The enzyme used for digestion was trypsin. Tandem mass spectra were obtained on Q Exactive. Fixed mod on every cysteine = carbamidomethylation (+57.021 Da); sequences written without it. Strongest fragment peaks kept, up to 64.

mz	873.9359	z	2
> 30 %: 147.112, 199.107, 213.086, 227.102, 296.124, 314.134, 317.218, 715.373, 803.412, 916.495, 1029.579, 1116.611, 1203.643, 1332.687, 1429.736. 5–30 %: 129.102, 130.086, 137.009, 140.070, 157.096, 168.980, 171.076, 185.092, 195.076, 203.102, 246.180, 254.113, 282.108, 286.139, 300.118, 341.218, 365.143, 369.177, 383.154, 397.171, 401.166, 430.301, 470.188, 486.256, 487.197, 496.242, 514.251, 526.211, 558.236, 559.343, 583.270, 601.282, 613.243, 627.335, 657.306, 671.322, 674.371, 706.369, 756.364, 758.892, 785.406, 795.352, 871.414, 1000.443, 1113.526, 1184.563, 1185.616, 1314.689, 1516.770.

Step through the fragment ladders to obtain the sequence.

Precursor at m/z 873.9359 and 2+, hence neutral mass 1745.857 Da.

The y ions, taken from the C-terminus, build up from water plus a proton (19.018):
y1 147.112: +128.094 = K
y2 246.180: +99.068 = V
y3 317.218: +71.038 = A
y4 430.301: +113.083 = L/I
y5 559.343: +129.042 = E
y6 674.371: +115.028 = D
y7 803.412: +129.041 = a mass that would fit E
y8 916.495: +113.083 = L/I
y9 1029.579: +113.084 = L/I
y10 1116.611: +87.032 = S
y11 1203.643: +87.032 = S
y12 1332.687: +129.044 = E
y13 1429.736: +97.049 = P
y14 1516.770: +87.034 = S
Mass difference, last y ion to MH+: 230.09 = tentatively E + T, or M + V, order unknown

Combined: <gap 230.09>SPESSLL<gap 129.041>DELAVK. These steps give only the mass of each gap. Each L may be isoleucine.

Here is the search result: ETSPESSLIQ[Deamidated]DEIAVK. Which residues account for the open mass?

230.09: ET, 230.090 by calculation
129.041: Q[Deamidated], 129.043 by calculation
Total: 1745.857 Da calculated, 1745.857 Da from the precursor.

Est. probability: 0.99
Fragment assignments: 129.102 -> y1-H2O, 130.086 -> y1-NH3, 147.112 -> y1, 157.096 -> int. SP-CO, 185.092 -> int. SP, 199.107 -> int. PE-CO, 203.102 -> a2, 213.086 -> b2-H2O, 227.102 -> int. PE, 246.180 -> y2, 286.139 -> int. TSP, 296.124 -> int. SPE-H2O, 300.118 -> b3-H2O, 314.134 -> int. SPE, 317.218 -> y3, 397.171 -> b4-H2O, 401.166 -> int. SPES, 430.301 -> y4, 514.251 -> int. PESSL, 526.211 -> b5-H2O, 559.343 -> y5, 613.243 -> b6-H2O, 627.335 -> int. PESSLI, 674.371 -> y6, 706.369 -> y13-H2O 2+, 715.373 -> y13 2+, 758.892 -> y14 2+, 785.406 -> y7-H2O, 803.412 -> y7, 916.495 -> y8, 1029.579 -> y9, 1116.611 -> y10, 1203.643 -> y11, 1332.687 -> y12, 1429.736 -> y13, 1516.770 -> y14